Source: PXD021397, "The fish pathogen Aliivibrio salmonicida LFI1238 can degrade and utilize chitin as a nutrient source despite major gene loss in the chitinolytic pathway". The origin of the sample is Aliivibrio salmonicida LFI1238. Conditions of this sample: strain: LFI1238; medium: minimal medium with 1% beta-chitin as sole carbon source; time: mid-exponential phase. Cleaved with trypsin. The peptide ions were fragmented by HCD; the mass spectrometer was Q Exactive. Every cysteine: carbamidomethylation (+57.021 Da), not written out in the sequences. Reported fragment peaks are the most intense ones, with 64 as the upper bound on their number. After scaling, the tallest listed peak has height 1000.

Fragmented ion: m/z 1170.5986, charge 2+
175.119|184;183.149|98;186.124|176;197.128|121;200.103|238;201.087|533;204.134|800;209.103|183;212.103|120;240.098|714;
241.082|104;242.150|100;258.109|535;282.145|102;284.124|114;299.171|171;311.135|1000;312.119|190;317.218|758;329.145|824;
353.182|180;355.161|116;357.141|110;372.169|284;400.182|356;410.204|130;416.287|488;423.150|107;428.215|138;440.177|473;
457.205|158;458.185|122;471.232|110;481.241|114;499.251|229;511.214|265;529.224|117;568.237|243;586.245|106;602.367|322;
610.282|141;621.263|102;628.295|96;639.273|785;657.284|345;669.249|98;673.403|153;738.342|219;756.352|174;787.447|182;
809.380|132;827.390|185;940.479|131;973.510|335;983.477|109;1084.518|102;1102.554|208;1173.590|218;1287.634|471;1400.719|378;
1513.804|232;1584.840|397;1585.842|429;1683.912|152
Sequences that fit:
  EQAEQAVALLNAEGENAWVIGK: 0.99
Modified residues: none
Formula: C102H162N28O35
Calculated monoisotopic mass: 2339.1757 Da
Cleavages seen: 18 of 21
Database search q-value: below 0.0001
From protein: Phosphoribosylformylglycinamidine cyclo-ligase (purM, B6EJU3)
Organism: Aliivibrio salmonicida
Labelled peaks:
y2 204.134
y3 317.218
y4 416.287
y5 602.367
y6 673.403
y7 787.447
y9 973.510
y10 1102.554
y11 1173.590
y12 1287.634
y13 1400.719
y14 1513.804
y15 1584.840
y16 1683.912
b2 258.109
b3 329.145
b4 458.185
b5 586.245
b6 657.284
b7 756.352
b8 827.390
b9 940.479
y2-H2O 186.124
b2-H2O 240.098
b2-NH3 241.082
b3-H2O 311.135
b3-NH3 312.119
b4-H2O 440.177
b5-H2O 568.237
b6-H2O 639.273
b7-H2O 738.342
b8-H2O 809.380
QA internal 200.103
AE internal 201.087
AVA internal 242.150
QAV internal 299.171
NAW internal 372.169
AEQA internal 400.182
EQAV internal 428.215
QAEQ internal 457.205
NAWV internal 471.232
y15 isotope 1585.842